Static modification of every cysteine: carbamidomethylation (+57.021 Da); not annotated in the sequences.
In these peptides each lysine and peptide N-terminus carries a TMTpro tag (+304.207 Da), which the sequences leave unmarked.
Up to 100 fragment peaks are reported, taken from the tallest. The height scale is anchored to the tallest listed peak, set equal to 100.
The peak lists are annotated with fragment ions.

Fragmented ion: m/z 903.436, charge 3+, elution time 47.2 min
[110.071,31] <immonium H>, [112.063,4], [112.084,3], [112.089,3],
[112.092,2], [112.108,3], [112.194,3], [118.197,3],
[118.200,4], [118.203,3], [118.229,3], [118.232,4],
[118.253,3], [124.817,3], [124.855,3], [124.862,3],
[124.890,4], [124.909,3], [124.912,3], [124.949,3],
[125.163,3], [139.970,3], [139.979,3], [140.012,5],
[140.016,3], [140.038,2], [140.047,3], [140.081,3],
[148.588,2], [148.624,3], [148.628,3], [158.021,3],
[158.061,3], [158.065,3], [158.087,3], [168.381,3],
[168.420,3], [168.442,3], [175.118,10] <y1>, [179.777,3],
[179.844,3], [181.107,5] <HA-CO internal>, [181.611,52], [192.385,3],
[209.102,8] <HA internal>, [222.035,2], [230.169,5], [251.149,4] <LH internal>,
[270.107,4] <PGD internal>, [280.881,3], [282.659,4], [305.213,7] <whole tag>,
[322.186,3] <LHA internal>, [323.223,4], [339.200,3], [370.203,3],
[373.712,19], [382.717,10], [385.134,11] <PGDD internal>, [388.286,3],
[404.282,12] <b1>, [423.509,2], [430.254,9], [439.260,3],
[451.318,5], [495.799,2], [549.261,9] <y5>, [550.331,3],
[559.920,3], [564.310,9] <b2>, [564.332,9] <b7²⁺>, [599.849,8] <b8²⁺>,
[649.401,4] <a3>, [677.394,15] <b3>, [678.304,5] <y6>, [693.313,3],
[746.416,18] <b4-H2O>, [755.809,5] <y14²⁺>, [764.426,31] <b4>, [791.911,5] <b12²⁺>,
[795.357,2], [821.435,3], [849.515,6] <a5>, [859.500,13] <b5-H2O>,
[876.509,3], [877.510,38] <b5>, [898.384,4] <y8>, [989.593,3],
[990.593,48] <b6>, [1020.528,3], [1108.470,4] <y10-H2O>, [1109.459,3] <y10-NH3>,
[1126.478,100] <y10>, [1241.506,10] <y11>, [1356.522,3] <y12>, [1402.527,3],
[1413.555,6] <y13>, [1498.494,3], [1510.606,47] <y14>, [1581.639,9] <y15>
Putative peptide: VCISILHAPGDDPMGYESSAER
ID confidence: 0.99
Alternatives: none found
Mods: only the fixed ones; Organism: Homo sapiens; Order not shown by the fragments: P13-M14, G15-Y16, S18-E21

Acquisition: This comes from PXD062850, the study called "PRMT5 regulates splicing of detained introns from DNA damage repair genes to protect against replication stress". The sample was prepared from Homo sapiens. The sample: material: Merkel cell carcinoma cells. Peptides were produced with trypsin as the protease. Setup: Orbitrap Eclipse, HCD.